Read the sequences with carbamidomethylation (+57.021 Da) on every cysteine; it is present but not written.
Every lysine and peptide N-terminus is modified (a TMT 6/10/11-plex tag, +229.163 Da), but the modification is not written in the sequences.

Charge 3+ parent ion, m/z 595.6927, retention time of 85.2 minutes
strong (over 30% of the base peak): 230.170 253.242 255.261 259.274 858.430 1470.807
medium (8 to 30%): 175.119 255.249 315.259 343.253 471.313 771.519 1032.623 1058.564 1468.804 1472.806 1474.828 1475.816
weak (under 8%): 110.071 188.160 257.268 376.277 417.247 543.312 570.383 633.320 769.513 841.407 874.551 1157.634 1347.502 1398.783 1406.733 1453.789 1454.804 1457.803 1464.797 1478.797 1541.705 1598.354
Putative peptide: LQVKPQSELER
Confidence: confident, 99%
Could also be: none
PTMs: only the fixed ones; Calculated monoisotopic mass: 1784.0562 Da; Precursor error: +0.1 ppm; Bonds covered: 7 of 10; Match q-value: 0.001; Source protein: Tektin (MGAL_10B039022, A0A8B6CY60); Residues: 396-406; Precursor neutral mass: 1784.056 Da; Order taken from the database: P5-Q6, S7-E8, L9-E10
Ions assigned: y1 +R (175.119) | y3 +LE (417.247) | y5 +SE (633.320) | y7 +PQ (858.430) | b1 +L (343.253) | b2 +Q (471.313) | b3 +V (570.383) | y7-NH3 (841.407) | a1 (315.259) | intact tag (230.170)

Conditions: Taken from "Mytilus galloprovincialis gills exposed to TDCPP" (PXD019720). Sample source (organism): Mytilus galloprovincialis. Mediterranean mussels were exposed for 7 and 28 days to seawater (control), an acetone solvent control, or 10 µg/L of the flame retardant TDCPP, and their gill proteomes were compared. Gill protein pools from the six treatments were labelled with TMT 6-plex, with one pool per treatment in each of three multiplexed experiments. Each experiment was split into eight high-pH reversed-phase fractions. Recorded for this sample: run type: fraction series; material: gills; mixed conditions: control, solvent control (acetone) and TDCPP 10 µg/L at 7 and 28 days; extract: high pH reversed-phase peptide fraction; fraction: fraction 6. Cleavage enzyme: trypsin. The instrument used was LTQ Orbitrap Elite.